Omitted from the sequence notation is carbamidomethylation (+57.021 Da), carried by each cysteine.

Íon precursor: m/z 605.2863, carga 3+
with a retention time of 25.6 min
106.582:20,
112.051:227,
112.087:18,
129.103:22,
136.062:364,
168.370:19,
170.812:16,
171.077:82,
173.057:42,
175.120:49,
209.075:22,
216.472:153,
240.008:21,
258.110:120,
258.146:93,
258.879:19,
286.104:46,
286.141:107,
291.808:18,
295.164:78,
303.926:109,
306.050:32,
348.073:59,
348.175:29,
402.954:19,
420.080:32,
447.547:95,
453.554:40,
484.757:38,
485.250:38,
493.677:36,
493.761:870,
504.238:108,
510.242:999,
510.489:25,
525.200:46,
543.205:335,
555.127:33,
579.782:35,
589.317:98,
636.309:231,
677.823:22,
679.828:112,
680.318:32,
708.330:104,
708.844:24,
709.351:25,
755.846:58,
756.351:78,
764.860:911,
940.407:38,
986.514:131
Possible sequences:
1) DGIP[+15.9949]GSP[+15.9949]GDPGKDGGSGRR	90%
Modifications: oxidation on P4 and oxidation on P7; Intensity explained: 73%; Cleavages seen: 9 of 18; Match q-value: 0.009; Source protein: Collagen alpha-3(VI) chain (Col6a3, E9PWQ3); Position in protein: 2182-2200; Species: Mus musculus
Labelled peaks:
175.120: y1
589.317: y6
295.164: y6^2
986.514: y10
493.761: y10^2
579.782: y12^2
636.309: y13^2
679.828: y14^2
708.330: y15^2
764.860: y16^2
510.242: y16^3
173.057: b2
286.141: b3
484.757: y10-H2O^2
485.250: y10-NH3^2
755.846: y16-H2O^2
756.351: y16-NH3^2
258.146: a3
171.077: internal P[+15.9949]G
258.110: internal P[+15.9949]GS
286.104: internal P[+15.9949]GD
543.205: internal P[+15.9949]GSP[+15.9949]GD
112.087: immonium R-NH3

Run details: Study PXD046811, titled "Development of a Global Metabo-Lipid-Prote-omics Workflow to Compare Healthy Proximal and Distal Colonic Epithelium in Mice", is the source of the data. This one is from Mus musculus. The protein sample was treated with trypsin for digestion. MS2 spectra: HCD, acquired on Q Exactive HF-X.